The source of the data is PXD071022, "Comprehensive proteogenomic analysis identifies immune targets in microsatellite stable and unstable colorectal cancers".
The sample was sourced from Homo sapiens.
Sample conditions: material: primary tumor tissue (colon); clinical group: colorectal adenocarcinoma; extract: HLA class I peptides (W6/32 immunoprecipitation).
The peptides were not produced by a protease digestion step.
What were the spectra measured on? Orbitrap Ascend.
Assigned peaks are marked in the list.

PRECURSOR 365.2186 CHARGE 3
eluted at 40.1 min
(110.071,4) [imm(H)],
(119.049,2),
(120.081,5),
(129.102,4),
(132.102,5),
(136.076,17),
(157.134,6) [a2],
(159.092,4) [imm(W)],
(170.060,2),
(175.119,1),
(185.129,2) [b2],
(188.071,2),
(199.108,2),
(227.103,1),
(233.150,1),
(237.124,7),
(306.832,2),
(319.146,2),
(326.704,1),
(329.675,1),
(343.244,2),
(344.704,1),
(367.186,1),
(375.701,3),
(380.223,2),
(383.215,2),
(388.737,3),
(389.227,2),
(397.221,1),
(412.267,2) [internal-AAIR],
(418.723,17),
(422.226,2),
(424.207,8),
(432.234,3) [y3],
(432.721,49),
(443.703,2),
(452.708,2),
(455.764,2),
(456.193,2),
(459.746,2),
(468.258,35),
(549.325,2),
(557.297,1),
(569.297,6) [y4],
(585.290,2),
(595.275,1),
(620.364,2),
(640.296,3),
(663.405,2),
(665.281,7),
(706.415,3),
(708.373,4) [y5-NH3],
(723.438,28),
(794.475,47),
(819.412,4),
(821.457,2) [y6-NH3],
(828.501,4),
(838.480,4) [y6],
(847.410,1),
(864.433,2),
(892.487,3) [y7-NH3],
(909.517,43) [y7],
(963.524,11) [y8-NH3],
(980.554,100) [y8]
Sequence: LAAIRHARW [fair]; else LAALRHARW [speculative]
The I/L forms fit the peaks equally well.